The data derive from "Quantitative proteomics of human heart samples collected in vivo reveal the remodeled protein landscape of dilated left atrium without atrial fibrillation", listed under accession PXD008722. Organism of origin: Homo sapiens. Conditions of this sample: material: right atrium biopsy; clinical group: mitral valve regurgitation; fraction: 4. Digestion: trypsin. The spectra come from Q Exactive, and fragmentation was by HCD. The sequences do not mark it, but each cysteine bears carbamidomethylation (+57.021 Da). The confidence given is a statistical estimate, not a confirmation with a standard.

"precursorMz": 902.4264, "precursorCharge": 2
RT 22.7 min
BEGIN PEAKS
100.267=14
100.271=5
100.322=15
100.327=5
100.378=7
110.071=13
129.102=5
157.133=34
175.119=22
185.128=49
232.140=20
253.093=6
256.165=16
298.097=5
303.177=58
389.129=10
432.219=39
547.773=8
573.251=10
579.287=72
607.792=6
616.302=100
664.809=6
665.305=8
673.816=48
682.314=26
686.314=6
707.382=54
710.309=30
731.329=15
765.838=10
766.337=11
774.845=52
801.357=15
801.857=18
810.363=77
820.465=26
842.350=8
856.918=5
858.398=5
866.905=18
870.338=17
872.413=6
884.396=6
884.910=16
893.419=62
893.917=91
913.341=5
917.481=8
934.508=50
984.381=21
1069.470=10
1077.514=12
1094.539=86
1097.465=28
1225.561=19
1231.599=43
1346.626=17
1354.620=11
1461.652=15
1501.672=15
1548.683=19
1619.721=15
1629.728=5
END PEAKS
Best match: ALASDDHCNLKFEAGR, almost certain
Mods: only the fixed ones | Error: +0.7 ppm | From protein: Myomesin-1 (MYOM1, P52179) | Neutral mass: 1802.838 Da | Residues whose order the peaks leave open: none
Fragment assignments: 616.302 -> y10^2+, 893.917 -> prec-NH3^2+, 1094.539 -> y9, 810.363 -> y14^2+, 579.287 -> y5, 893.419 -> prec-H2O^2+, 303.177 -> y3, 707.382 -> y6, 774.845 -> y13^2+, 934.508 -> y8, 185.128 -> b2, 673.816 -> y11^2+, 1231.599 -> y10, 432.219 -> y4, 157.133 -> a2, 710.309 -> b7, 1097.465 -> b10, 682.314 -> a7, 820.465 -> y7, 175.119 -> y1, 984.381 -> b9, 232.140 -> y2, 1548.683 -> y13, 1225.561 -> b11, 801.857 -> y14-NH3^2+, 866.905 -> y15^2+, 870.338 -> b8, 1346.626 -> y11, 256.165 -> b3, 731.329 -> y12^2+, 1501.672 -> b13, 1461.652 -> y12, 801.357 -> y14-H2O^2+, 1619.721 -> y14, 110.071 -> imm(H), 1077.514 -> y9-NH3, 766.337 -> y13-NH3^2+, 1354.620 -> b12-H2O, 389.129 -> int(ASDD), 573.251 -> b6, 1069.470 -> a10, 765.838 -> y13-H2O^2+, 547.773 -> y9^2+, 842.350 -> a8, 917.481 -> y8-NH3, 665.305 -> y11-NH3^2+, 664.809 -> y11-H2O^2+, 607.792 -> y10-NH3^2+, 253.093 -> int(DH), 858.398 -> y15-NH3^2+, 298.097 -> int(HC), 1629.728 -> b15